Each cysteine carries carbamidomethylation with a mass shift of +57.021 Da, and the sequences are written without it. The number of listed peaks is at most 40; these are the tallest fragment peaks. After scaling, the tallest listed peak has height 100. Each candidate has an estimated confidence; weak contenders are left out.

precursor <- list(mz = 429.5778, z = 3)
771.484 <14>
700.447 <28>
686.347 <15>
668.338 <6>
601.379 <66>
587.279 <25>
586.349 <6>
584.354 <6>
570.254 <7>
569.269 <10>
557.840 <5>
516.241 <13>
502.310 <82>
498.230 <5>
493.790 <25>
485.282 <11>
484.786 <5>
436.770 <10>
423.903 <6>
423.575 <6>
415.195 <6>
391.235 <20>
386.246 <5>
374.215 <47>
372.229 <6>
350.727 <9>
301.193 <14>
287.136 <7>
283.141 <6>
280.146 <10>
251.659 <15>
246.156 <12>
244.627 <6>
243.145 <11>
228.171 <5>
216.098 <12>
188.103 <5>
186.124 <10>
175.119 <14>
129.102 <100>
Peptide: DGKNTAVVKQAR [99%]
Mods: none
Chemical formula: C53H95N19O18
Mass error: +1.0 ppm
Explained intensity: 83%
Cleavages seen: 11 of 11
Protein match: High mobility group protein 20A (LOC113499039, A0A7E5W3G0)
Protein positions: 346-357
Organism: Trichoplusia ni
What each peak is: {"175.119": "y1", "186.124": "int(GK)", "188.103": "int(NT-CO)", "216.098": "int(NT)", "228.171": "int(VK)", "243.145": "y4-NH3++", "246.156": "y2", "251.659": "y4++", "283.141": "b3-H2O", "287.136": "int(NTA)", "301.193": "y5++", "350.727": "y6++", "372.229": "y10+++", "374.215": "y3", "386.246": "y7++", "391.235": "y11+++", "415.195": "b4", "423.575": "parent-H2O+++", "423.903": "parent-NH3+++", "436.770": "y8++", "484.786": "y9-H2O++", "485.282": "y4-NH3", "493.790": "y9++", "498.230": "b5-H2O", "502.310": "y4", "516.241": "b5", "557.840": "y10++", "569.269": "b6-H2O", "570.254": "b6-NH3", "584.354": "y5-NH3", "586.349": "y11++", "587.279": "b6", "601.379": "y5", "668.338": "b7-H2O", "686.347": "b7", "700.447": "y6", "771.484": "y7"}

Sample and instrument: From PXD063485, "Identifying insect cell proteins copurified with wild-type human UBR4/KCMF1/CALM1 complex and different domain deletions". Biological source: Trichoplusia ni. The sample: strain: High Five cells; material: purified recombinant human UBR4/KCMF1/CALM1 complex with copurified insect proteins; extract: HisTrap affinity and size-exclusion purification. Proteolysis: Asp-N. MS/MS on Orbitrap Exploris 480, fragmentation by HCD.